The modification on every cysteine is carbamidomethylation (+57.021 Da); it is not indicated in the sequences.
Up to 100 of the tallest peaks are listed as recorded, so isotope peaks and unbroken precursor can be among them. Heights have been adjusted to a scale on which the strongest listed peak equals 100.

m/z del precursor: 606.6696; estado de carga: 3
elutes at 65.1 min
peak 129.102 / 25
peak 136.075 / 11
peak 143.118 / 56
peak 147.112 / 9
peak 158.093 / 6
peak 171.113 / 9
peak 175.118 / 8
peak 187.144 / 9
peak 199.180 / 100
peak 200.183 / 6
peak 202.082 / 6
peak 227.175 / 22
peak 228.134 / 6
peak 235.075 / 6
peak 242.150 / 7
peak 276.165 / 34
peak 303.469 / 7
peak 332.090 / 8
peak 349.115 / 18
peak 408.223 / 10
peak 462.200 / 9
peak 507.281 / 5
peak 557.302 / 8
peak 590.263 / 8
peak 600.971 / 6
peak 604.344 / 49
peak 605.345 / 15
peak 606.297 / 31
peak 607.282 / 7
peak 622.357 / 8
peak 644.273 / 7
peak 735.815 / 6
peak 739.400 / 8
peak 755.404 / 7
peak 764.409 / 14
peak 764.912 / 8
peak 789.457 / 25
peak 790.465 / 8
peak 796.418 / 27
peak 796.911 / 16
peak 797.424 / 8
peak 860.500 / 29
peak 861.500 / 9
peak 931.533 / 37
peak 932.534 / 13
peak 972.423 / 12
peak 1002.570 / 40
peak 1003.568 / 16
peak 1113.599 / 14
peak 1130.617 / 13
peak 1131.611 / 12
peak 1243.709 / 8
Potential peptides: {"IINSM[Oxidation]LQAAAGKPVNFK": "confident, 99%"}
Monoisotopic mass: 1816.9869 Da | Explained intensity: 67% | Bond coverage: 11 of 16 | Protein match: Global transcriptional regulator CodY (codY, A0ABM5LW92) | Species: Bacillus atrophaeus | Precursor neutral mass: 1816.987 Da | Residues whose order the peaks leave open: S4-M5, G11-K12, P13-V14, N15-F16
Marked peaks:
199.18 → a2
604.34 → y5
1002.57 → y10
931.53 → y9
860.50 → y8
796.42 → y15^2
789.46 → y7
129.10 → y1-H2O
227.18 → b2
349.12 → NSM[Oxidation] internal
1003.57 → y10 isotope
605.35 → y5 isotope
1113.60 → y11-NH3
1130.62 → y11
932.53 → y9 isotope
1131.61 → y11 isotope
408.22 → y3
861.50 → y8 isotope
462.20 → INSM[Oxidation] internal
147.11 → y1
622.36 → y12^2
739.40 → y14^2
557.30 → y11-NH3^2
790.47 → y7 isotope
1243.71 → y12
242.15 → LQ internal
200.18 → a2 isotope
235.08 → SM[Oxidation] internal
228.13 → IN internal
202.08 → NS internal

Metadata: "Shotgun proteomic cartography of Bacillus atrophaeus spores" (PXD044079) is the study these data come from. Source organism: Bacillus atrophaeus ATCC 9372. Conditions of this sample: strain: ATCC 9372; material: spores; extract: SDS-PAGE single band, trypsin digest. enzyme=trypsin. Tandem mass spectra were obtained on Q Exactive HF.